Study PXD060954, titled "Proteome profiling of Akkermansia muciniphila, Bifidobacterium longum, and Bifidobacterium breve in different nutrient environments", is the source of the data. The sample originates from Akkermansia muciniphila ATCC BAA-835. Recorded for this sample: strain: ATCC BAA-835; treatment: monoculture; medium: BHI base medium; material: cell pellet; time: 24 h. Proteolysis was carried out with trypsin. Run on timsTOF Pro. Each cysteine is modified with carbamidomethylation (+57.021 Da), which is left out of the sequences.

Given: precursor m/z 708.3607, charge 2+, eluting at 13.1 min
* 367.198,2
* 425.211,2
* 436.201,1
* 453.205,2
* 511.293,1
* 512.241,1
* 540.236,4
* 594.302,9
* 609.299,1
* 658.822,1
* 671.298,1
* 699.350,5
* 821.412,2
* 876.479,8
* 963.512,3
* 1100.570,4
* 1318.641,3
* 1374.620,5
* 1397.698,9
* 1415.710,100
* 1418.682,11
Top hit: VESHSPAILDGYK
Match confidence: confident, 99%
Modified residues: none; Molecular formula: C63H98N16O21; Precursor error: -1.7 ppm; Matched intensity: 81%; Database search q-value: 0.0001; Protein's organism: Akkermansia muciniphila; Measured neutral mass: 1414.707 Da; Residues the ladder does not order: P6-I8, L9-D10, G11-K13
Ions assigned: 367.198 y_3, 876.479 y_8, 963.512 y_9, 1100.570 y_10, 594.302 y_11^2+, 658.822 y_12^2+, 453.205 b_4, 540.236 b_5, 821.412 b_8, 425.211 a_4, 512.241 a_5, 699.350 parent-H2O^2+, 1415.710 parent